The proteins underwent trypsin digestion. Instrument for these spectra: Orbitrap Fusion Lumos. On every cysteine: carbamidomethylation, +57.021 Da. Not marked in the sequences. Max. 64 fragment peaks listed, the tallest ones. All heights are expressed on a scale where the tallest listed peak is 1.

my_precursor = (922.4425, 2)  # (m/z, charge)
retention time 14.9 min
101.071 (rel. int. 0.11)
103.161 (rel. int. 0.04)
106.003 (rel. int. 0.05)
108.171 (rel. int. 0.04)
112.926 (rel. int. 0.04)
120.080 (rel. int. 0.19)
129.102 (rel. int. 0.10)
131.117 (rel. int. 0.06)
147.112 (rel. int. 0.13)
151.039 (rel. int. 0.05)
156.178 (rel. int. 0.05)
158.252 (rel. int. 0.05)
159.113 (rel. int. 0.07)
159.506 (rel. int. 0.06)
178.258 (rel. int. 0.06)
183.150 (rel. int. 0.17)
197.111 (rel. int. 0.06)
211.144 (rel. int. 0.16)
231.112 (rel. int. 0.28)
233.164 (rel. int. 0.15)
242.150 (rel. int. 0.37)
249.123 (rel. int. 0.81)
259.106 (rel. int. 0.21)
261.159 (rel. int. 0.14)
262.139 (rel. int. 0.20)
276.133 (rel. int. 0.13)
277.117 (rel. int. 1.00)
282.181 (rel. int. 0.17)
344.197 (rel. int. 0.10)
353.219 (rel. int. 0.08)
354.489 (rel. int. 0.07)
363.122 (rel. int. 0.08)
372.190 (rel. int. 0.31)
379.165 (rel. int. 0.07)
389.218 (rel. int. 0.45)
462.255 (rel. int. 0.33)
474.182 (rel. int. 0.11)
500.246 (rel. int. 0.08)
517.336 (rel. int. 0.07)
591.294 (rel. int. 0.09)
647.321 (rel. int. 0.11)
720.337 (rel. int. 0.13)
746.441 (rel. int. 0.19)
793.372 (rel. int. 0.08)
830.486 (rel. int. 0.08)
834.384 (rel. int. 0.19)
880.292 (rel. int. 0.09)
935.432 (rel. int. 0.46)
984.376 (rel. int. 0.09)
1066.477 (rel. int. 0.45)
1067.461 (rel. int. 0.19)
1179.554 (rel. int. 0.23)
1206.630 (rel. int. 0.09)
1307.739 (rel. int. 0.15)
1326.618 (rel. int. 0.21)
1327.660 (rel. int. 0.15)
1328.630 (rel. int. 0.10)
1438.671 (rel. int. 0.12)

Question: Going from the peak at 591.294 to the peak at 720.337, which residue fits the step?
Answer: Peak-to-peak difference 129.043; matches glutamate (E), residue mass 129.043.

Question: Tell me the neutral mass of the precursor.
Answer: Using (m/z − 1.00728) × 2, the mass is 1842.870 Da.

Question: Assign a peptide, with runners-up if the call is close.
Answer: {"EFIQFLMTNEETVDK": "99%"}

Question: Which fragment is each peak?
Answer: immonium Q = 101.07, immonium F = 120.08, y1-18 = 129.10, y1 = 147.11, int(FI-28) = 233.16, int(IQ) = 242.15, a2 = 249.12, b2-18 = 259.11, int(FI) = 261.16, y2 = 262.14, int(QF) = 276.13, b2 = 277.12, b3-18 = 372.19, int(FIQ) = 389.22, y4 = 462.26, int(TNEE) = 474.18, b4-18 = 500.25, y5 = 591.29, b5-18 = 647.32, y6 = 720.34, y7 = 834.38, y8 = 935.43, y9 = 1066.48, y10 = 1179.55, y11 = 1326.62

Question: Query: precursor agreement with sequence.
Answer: theoretical_mz=922.4428; error=-0.3 ppm.